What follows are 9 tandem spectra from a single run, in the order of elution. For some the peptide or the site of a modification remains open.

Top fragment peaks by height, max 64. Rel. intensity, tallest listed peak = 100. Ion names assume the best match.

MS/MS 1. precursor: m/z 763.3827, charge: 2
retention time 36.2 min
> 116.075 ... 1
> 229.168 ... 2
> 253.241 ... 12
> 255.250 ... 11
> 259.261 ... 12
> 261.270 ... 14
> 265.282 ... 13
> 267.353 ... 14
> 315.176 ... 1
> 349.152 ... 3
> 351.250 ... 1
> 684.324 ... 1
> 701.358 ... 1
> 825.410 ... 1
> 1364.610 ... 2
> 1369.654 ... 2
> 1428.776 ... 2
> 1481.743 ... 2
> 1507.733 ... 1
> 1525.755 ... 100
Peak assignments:
| m/z | ion |
|---|---|
| 1525.76 | p |
| 701.36 | y6 |
| 825.41 | b5 |
| 684.32 | y6-NH3 |
Best hit: [TMTpro]-ASC[Carbamidomethyl]TTPQEATR 60%

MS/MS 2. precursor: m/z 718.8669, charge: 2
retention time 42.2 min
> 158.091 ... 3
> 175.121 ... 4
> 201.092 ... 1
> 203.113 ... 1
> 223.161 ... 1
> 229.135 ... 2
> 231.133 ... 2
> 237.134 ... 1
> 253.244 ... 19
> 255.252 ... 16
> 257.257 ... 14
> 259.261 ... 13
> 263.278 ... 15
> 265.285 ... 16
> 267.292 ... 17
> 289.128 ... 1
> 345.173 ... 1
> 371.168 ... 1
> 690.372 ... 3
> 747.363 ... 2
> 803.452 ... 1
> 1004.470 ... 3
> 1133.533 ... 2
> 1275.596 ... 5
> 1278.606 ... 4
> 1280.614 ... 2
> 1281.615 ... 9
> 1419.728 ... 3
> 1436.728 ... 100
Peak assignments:
| m/z | ion |
|---|---|
| 1436.73 | p |
| 175.12 | y1 |
| 158.09 | y1-NH3 |
| 690.37 | b4 |
| 1004.47 | y9 |
| 747.36 | y6 |
| 803.45 | b5 |
Best hit: [TMTpro]-QGAELSNEER 85%
PTMs: a TMTpro tag on the N-terminus
Theoretical neutral mass: 1435.7228 Da
Bond coverage: 4 of 9
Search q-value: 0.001

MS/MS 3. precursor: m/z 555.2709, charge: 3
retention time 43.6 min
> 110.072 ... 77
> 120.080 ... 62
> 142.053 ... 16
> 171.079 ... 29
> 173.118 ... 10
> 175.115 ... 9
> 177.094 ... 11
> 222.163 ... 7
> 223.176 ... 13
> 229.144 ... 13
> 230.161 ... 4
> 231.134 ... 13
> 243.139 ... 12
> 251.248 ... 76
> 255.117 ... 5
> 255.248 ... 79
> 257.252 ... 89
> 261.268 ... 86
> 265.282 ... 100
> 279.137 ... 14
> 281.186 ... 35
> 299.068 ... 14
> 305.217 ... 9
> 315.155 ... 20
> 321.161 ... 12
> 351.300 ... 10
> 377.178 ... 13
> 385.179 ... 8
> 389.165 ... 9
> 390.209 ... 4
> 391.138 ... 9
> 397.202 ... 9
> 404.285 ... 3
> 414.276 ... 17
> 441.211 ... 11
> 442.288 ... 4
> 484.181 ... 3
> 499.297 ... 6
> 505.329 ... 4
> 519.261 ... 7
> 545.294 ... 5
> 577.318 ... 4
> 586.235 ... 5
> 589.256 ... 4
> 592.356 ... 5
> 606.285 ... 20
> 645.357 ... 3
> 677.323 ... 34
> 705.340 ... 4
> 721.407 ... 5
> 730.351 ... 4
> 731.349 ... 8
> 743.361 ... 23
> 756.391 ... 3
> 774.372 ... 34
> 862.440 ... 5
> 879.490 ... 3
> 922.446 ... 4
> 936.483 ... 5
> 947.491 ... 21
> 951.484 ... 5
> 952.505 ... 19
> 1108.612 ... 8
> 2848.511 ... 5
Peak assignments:
| m/z | ion |
|---|---|
| 110.07 | immonium H |
| 120.08 | immonium F |
| 677.32 | y6 |
| 774.37 | y7 |
| 743.36 | b4 |
| 606.29 | y5 |
| 414.28 | a1 |
| 305.22 | tag ion |
| 389.17 | int(ASET) |
| 519.26 | y4 |
| 499.30 | b2 |
| 589.26 | y5-NH3 |
| 390.21 | y3 |
Best hit: [TMTpro]-HGEDFPASETNR 95%
PTMs: a TMTpro tag on the N-terminus
Theoretical neutral mass: 1662.7923 Da
Bond coverage: 7 of 11
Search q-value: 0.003
From protein: Endoplasmic reticulum resident protein 29 (Erp29, G3H284)
Species: Cricetulus griseus

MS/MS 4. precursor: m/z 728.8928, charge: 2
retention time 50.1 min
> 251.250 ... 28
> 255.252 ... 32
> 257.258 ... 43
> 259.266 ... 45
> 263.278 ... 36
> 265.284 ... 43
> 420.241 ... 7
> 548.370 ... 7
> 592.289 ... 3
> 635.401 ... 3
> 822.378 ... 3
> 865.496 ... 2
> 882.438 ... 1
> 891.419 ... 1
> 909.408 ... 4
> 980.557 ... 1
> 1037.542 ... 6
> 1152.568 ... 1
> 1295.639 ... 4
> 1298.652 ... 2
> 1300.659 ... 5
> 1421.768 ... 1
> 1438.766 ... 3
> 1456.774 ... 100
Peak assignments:
| m/z | ion |
|---|---|
| 1456.77 | p |
| 548.37 | y2 |
| 420.24 | b1 |
| 1037.54 | y7 |
| 909.41 | b6 |
| 635.40 | y3 |
| 592.29 | b3 |
| 822.38 | b5 |
| 865.50 | y5 |
Best hit: [TMTpro]-N[Deamidated]GDTESPK[TMTpro] 65%

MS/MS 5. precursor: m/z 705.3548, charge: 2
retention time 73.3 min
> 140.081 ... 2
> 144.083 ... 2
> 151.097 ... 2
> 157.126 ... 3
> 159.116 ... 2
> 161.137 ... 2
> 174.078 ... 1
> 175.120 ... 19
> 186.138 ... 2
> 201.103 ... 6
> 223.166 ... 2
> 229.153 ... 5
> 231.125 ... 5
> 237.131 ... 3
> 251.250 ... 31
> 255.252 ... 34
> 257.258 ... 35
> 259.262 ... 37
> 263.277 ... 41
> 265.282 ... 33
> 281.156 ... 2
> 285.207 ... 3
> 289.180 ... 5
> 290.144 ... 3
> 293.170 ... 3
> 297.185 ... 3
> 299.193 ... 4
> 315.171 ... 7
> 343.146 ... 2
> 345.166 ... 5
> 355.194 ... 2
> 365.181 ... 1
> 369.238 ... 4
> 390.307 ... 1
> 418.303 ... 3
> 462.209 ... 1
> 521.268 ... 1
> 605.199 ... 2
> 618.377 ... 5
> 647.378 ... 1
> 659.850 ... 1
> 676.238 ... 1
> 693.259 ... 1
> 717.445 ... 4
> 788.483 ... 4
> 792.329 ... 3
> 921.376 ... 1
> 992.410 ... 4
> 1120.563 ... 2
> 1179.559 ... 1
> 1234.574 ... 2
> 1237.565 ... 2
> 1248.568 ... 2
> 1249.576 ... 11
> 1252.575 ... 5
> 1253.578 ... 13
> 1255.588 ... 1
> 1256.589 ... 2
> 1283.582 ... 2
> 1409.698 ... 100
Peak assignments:
| m/z | ion |
|---|---|
| 1409.70 | p |
| 175.12 | y1 |
| 618.38 | b3 |
| 992.41 | y9 |
| 788.48 | b5 |
| 717.45 | b4 |
| 792.33 | y7 |
| 290.14 | y2 |
| 1120.56 | b8 |
| 605.20 | y5-NH3 |
| 390.31 | a1 |
| 921.38 | y8 |
| 676.24 | y6-NH3 |
| 693.26 | y6 |
Best hit: [TMTpro]-LAEVAC[Carbamidomethyl]GDDR 90%
PTMs: a TMTpro tag on the N-terminus and carbamidomethylation on C6
Theoretical neutral mass: 1408.6941 Da
Bond coverage: 7 of 9
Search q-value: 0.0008

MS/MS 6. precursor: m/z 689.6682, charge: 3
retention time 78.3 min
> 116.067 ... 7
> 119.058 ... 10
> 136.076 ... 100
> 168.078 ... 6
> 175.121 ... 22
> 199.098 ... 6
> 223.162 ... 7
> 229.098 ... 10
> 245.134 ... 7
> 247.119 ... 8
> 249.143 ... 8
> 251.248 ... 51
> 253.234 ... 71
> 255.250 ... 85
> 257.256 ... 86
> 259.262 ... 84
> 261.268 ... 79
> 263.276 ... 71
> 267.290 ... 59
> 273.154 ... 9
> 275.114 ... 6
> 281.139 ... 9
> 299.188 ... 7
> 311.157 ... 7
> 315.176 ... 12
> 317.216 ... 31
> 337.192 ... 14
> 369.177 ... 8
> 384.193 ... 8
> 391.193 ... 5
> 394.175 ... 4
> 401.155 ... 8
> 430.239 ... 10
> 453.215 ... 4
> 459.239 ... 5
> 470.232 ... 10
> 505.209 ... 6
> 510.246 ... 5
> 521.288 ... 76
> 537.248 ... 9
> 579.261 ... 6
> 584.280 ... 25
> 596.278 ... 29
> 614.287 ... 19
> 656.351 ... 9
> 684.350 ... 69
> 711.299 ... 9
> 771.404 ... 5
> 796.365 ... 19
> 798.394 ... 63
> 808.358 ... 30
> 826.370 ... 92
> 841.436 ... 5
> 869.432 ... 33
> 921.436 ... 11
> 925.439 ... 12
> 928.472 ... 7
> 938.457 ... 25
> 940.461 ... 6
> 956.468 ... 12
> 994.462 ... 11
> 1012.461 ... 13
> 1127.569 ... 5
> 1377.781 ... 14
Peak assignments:
| m/z | ion |
|---|---|
| 136.08 | immonium Y |
| 826.37 | y8 |
| 521.29 | b2 |
| 684.35 | b3 |
| 798.39 | b4 |
| 869.43 | b5 |
| 808.36 | y8-H2O |
| 596.28 | y6-H2O |
| 938.46 | b6-H2O |
| 175.12 | y1 |
| 614.29 | y6 |
| 1012.46 | y10 |
| 925.44 | y9 |
| 956.47 | b6 |
| 994.46 | y10-H2O |
| 711.30 | y7-H2O |
| 656.35 | a3 |
| 384.19 | y3-NH3 |
| 928.47 | a6 |
| 841.44 | a5 |
Best hit: [TMTpro]-TDYNASVSVPDS[Dehydrated]SGPER 40% / [TMTpro]-TDYNASVSVPDSS[Dehydrated]GPER 40% / [TMTpro]-TDYNASVSVPDSSGPE[Dehydrated]R 10%
Positional isomers that this scan does not fully resolve.
From protein: Heterogeneous nuclear ribonucleoprotein K (Hnrnpk, A0A8C2MJP9)
Species: Cricetulus griseus

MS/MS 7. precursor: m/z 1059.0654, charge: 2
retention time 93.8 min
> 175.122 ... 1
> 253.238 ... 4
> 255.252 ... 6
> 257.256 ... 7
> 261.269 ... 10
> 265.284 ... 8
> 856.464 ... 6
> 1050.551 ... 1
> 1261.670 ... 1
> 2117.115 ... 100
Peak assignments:
| m/z | ion |
|---|---|
| 2117.12 | p |
| 856.46 | y8 |
| 175.12 | y1 |
| 1050.55 | p-NH3^2+ |
| 1261.67 | b8 |
Best hit: [TMTpro]-TLQEQLEN[Deamidated]GPNTQLAR 45% / [TMTpro]-TLQEQLENGPNTQLAR at M+1 10%
Either deamidation, or the instrument picked a heavier isotope.

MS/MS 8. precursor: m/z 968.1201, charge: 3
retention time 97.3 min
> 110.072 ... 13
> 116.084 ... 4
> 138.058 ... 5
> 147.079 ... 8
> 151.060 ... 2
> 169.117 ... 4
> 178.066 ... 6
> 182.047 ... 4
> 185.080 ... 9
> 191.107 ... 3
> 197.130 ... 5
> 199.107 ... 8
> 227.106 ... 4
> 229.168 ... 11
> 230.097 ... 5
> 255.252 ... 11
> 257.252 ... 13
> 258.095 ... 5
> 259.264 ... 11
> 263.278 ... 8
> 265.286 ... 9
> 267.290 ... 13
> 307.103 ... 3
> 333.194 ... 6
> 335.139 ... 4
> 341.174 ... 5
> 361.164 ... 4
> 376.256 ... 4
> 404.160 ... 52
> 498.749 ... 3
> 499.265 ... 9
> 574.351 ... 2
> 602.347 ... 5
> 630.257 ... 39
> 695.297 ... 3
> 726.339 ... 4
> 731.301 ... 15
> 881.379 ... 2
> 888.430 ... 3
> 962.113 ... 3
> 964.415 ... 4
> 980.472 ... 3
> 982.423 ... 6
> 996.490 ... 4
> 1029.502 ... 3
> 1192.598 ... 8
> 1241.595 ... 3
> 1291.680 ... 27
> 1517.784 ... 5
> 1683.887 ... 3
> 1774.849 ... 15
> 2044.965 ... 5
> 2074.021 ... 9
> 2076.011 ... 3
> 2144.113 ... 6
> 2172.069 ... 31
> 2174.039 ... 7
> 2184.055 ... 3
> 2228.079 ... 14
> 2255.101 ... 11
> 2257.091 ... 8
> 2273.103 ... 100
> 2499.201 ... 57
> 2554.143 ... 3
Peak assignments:
| m/z | ion |
|---|---|
| 2273.10 | b18 |
| 2499.20 | b20 |
| 404.16 | y3 |
| 630.26 | y5 |
| 2172.07 | b17 |
| 1291.68 | b9 |
| 1774.85 | b13 |
| 731.30 | y6 |
| 110.07 | immonium H |
| 2255.10 | b18-H2O |
| 147.08 | y1 |
| 199.11 | int(TP) |
| 1192.60 | b8 |
| 602.35 | b3 |
| 1517.78 | b11 |
| 197.13 | int(PV) |
| 376.26 | b1 |
| 996.49 | b6 |
| 962.11 | p-H2O^3+ |
| 307.10 | y2 |
| 498.75 | b6^2+ |
| 1241.60 | b20-NH3^2+ |
| 574.35 | a3 |
Best hit: [TMTpro]-APEPC[Carbamidomethyl]HPVVPEPC[Carbamidomethyl]PSNVTPEPC[Carbamidomethyl]Q 99%
PTMs: a TMTpro tag on the N-terminus, carbamidomethylation on C5, carbamidomethylation on C13 and carbamidomethylation on C22
Theoretical neutral mass: 2901.3420 Da
Bond coverage: 12 of 22
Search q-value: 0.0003

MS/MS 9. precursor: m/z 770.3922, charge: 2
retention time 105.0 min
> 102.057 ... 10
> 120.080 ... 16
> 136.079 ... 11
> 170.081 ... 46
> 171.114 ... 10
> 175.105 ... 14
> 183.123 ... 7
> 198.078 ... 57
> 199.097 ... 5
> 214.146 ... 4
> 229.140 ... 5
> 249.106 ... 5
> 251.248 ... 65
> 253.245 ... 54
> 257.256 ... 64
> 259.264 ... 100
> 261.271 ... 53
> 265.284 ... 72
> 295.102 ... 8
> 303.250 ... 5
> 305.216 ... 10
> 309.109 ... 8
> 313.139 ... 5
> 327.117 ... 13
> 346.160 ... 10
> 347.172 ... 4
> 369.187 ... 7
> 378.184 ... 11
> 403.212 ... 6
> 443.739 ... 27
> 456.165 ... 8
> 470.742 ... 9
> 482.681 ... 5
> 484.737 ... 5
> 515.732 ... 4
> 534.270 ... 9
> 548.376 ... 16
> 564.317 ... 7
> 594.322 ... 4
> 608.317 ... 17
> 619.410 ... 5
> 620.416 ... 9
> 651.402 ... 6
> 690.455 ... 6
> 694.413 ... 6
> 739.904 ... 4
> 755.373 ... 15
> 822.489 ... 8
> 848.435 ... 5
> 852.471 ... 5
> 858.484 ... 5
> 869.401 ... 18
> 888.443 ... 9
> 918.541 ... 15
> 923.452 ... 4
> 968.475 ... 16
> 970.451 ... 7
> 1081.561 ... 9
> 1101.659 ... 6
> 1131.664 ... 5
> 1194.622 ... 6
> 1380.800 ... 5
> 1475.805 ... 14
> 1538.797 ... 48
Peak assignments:
| m/z | ion |
|---|---|
| 869.40 | b5 |
| 608.32 | b3 |
| 968.48 | b6 |
| 346.16 | y3 |
| 305.22 | tag ion |
| 1081.56 | b7 |
| 1194.62 | b8 |
| 249.11 | y2 |
Best hit: [TMTpro]-SSEM[Oxidation]NVLIPTE 50%

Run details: Biological source: Cricetulus griseus. Recorded for this sample: run type: fraction series; strain: CHO-K1 GS; material: cells; extract: tryptic peptides, high pH reversed-phase fraction; fraction: fraction 1. Proteolysis was carried out with trypsin. The peptides were measured on timsTOF Pro.